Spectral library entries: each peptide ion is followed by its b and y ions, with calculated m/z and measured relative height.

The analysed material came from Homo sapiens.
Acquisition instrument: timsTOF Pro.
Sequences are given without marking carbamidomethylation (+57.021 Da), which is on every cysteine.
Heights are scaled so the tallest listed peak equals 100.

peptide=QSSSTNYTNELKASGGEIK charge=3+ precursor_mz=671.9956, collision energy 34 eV
390.162, 76.1 b4; 573.312, 36.6 y11^2+; 590.314, 35.8 y6; 623.836, 71.6 y12^2+; 661.352, 35.1 y7
705.367, 62.7 y13^2+; 762.389, 73.9 y14^2+; 789.446, 60.4 y8; 812.912, 76.1 y15^2+; 856.429, 100.0 y16^2+
902.531, 24.6 y9; 934.437, 64.2 b18^2+; 943.461, 70.9 y18^2+; 1523.770, 14.2 y14

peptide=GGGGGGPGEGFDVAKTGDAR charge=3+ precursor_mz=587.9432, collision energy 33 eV
343.136, 40.3 b6; 418.204, 53.8 y4; 519.252, 91.6 y5; 568.788, 100.0 y11^2+; 661.820, 78.2 y13^2+
710.347, 57.1 y14^2+; 718.384, 85.7 y7; 817.453, 67.2 y8; 932.480, 28.6 y9; 1136.569, 52.9 y11

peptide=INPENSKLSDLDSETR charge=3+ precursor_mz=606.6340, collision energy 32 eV
492.241, 40.3 y4; 607.268, 79.8 y5; 682.836, 82.8 y12^2+; 720.352, 29.9 y6; 747.358, 100.0 y13^2+
795.884, 74.6 y14^2+; 835.379, 69.4 y7; 852.905, 51.5 y15^2+; 922.411, 70.9 y8; 1035.495, 54.5 y9
1163.590, 41.0 y10; 1250.622, 33.6 y11

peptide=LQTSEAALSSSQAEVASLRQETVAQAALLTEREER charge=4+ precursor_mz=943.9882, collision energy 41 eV
242.150, 84.1 b2; 559.272, 55.1 b5; 630.309, 64.5 b6; 701.346, 56.1 b7; 814.430, 100.0 b8
922.479, 8.4 y16^2+; 988.495, 92.5 b10; 1075.527, 59.8 b11; 1116.601, 17.8 y9; 1144.572, 72.0 b22^2+
1607.837, 9.3 y30^2+

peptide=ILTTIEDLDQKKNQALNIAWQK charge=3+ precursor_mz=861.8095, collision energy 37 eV
532.288, 63.5 y4; 542.355, 23.0 b5; 671.397, 45.2 b6; 699.896, 81.7 b12^2+; 759.415, 55.6 y6
786.424, 100.0 b7; 856.465, 94.4 b15^2+; 872.499, 34.9 y7; 943.536, 7.1 y8; 1021.537, 52.4 y17^2+
1026.570, 52.4 b18^2+; 1071.595, 21.4 y9; 1078.079, 93.7 y18^2+; 1128.603, 72.2 y19^2+; 1155.129, 69.0 b20^2+
1179.127, 42.8 y20^2+; 1185.637, 32.5 y10; 1235.669, 69.8 y21^2+

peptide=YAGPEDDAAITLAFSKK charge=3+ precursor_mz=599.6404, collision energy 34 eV
580.345, 44.4 y5; 693.429, 53.5 y6; 748.278, 97.0 b7; 753.396, 83.8 y14^2+; 781.907, 95.0 y15^2+
794.477, 98.0 y7; 890.353, 63.6 b9; 907.561, 79.8 y8; 978.598, 100.0 y9; 1049.635, 10.1 y10
1104.484, 10.1 b11; 1279.689, 50.5 y12

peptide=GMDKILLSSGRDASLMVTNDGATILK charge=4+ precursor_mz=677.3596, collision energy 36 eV
260.197, 55.1 y2; 304.096, 32.1 b3; 432.191, 59.6 b4; 474.329, 56.4 y4; 545.275, 51.9 b5
579.819, 17.3 b11^2+; 602.387, 48.1 y6; 658.359, 16.7 b6; 672.851, 100.0 b13^2+; 716.367, 50.0 b14^2+
717.387, 70.5 y14^2+; 717.414, 71.1 y7; 771.443, 62.2 b7; 772.909, 41.0 b15^2+; 831.457, 74.4 y8
838.429, 38.5 b16^2+; 881.462, 5.8 y17^2+; 932.505, 39.1 y9; 1002.529, 41.0 b10; 1031.573, 22.4 y10
1325.201, 5.8 y25^2+

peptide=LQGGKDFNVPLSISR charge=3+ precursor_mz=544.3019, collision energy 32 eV
242.150, 36.4 b2; 299.171, 43.2 b3; 375.235, 50.4 y3; 462.267, 44.1 y4; 575.351, 35.4 y5
599.315, 30.9 b6; 672.404, 100.0 y6; 695.378, 55.5 y13^2+; 746.383, 15.0 b7; 759.407, 50.0 y14^2+
771.472, 18.6 y7; 860.426, 23.6 b8; 885.515, 21.4 y8; 959.495, 14.6 b9; 1032.584, 30.4 y9

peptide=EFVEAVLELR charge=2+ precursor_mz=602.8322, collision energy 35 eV
277.118, 100.0 b2; 288.203, 21.3 y2; 376.187, 38.1 b3; 417.246, 34.2 y3; 505.229, 40.6 b4
530.330, 48.5 y4; 576.266, 10.9 b5; 629.398, 28.2 y5; 700.435, 65.3 y6; 829.478, 56.9 y7
928.546, 28.2 y8; 1075.615, 30.7 y9

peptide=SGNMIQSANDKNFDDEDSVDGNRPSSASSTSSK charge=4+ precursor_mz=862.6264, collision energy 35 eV
259.104, 42.8 b3; 390.144, 19.1 b4; 503.228, 89.5 b5; 631.287, 43.4 b6; 754.358, 46.0 y8
761.833, 86.2 b14^2+; 841.385, 54.6 y17^2+; 841.390, 70.4 y9; 941.381, 63.1 b17^2+; 963.420, 62.5 y19^2+
1094.467, 100.0 y21^2+

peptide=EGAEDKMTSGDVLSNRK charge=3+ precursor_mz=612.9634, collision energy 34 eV
309.190, 56.0 y5^2+; 387.151, 56.0 b4; 417.257, 32.2 y3; 444.749, 72.0 y8^2+; 488.265, 43.5 y9^2+
502.178, 52.4 b5; 504.289, 79.8 y4; 617.373, 52.4 y5; 716.441, 39.9 y6; 725.870, 100.0 y13^2+
790.391, 47.0 y14^2+; 825.909, 85.7 y15^2+; 831.468, 50.6 y7; 854.420, 51.2 y16^2+; 862.361, 40.5 b8
888.490, 42.8 y8; 975.522, 30.3 y9; 1076.569, 31.5 y10; 1121.442, 38.7 b11; 1207.610, 19.6 y11
1220.510, 60.1 b12